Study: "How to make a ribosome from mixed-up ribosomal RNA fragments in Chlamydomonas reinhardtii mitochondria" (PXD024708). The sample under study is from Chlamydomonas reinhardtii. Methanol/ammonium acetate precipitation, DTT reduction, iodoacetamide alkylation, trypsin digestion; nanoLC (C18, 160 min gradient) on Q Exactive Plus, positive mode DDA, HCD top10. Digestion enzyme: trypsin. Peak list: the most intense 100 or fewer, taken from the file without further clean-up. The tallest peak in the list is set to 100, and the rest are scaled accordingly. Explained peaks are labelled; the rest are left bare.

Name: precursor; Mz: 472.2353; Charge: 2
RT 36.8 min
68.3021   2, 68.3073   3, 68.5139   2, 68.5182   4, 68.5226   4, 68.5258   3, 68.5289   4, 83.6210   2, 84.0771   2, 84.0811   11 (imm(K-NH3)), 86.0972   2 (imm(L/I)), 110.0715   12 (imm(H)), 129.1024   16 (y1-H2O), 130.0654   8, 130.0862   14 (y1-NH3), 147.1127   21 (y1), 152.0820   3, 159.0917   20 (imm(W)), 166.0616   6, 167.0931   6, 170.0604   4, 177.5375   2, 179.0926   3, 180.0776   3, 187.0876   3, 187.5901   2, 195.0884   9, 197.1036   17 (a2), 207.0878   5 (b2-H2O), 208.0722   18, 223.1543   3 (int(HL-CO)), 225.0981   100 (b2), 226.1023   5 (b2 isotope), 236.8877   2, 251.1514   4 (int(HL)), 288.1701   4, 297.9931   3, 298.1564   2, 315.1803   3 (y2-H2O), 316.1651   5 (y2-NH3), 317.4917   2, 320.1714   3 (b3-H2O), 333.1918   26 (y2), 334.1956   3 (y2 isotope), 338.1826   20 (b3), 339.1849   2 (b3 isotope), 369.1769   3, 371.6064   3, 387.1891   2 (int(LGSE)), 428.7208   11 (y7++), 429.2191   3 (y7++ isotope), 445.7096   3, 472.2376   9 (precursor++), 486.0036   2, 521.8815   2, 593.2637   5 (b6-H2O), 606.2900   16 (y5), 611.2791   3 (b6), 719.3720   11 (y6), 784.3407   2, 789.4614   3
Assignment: SHLGSEWK
Confidence: 0.99
Monoisotopic mass: 942.4559 Da; Precursor error: +0.1 ppm; Share of listed intensity explained: 74%; Backbone bonds with an ion: 5 of 7; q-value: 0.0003; Source protein: Uncharacterized protein (CHLRE_12g504200v5, A8IJQ4)